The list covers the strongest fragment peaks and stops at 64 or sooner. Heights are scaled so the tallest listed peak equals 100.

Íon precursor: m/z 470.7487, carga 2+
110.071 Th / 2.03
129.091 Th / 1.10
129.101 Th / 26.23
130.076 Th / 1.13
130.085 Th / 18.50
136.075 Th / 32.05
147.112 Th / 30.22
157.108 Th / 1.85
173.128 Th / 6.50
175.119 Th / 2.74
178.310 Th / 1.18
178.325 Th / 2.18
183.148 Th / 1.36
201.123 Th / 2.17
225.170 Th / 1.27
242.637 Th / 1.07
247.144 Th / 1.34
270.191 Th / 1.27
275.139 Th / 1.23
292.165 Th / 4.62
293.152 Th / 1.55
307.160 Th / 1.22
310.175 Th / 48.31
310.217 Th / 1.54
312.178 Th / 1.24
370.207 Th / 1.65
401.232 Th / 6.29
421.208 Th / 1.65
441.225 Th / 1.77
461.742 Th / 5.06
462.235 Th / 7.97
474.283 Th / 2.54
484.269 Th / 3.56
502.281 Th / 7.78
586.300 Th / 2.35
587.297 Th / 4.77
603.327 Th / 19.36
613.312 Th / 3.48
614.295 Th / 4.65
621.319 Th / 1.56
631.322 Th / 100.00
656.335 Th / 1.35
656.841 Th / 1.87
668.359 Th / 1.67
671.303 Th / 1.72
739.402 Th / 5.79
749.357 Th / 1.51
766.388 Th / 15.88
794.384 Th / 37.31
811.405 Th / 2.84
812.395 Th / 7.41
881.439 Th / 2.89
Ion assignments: y1 (147.112), y2 (310.175), y5 (671.303), b2 (270.191), b3 (401.232), b4 (502.281), b5 (631.322), b6 (794.384), y1-H2O (129.101), y1-NH3 (130.085), y2-H2O (292.165), y2-NH3 (293.152), y3-H2O (421.208), b4-H2O (484.269), b4-H2O^2 (242.637), b5-H2O (613.312), b5-NH3 (614.295), b5-H2O^2 (307.160), a4 (474.283), a5 (603.327), a6 (766.388), p-H2O^2 (461.742), p-NH3^2 (462.235), imm(Y) (136.075)
First choice: RLMTEYK 0.99
Mods: none
Share of listed intensity explained: 85%
Bonds covered: 5 of 6
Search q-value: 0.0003
Observed mass: 939.483 Da

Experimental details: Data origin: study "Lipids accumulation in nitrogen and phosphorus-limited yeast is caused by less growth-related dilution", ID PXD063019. Organisms in this study: Yarrowia lipolytica and Rhodotorula toruloides. Experimental condition: strain: IFO0880; material: cells; method: label-free data-dependent acquisition, Orbitrap Fusion Lumos. Digestion was done with trypsin. The technique used to fragment the peptides was HCD.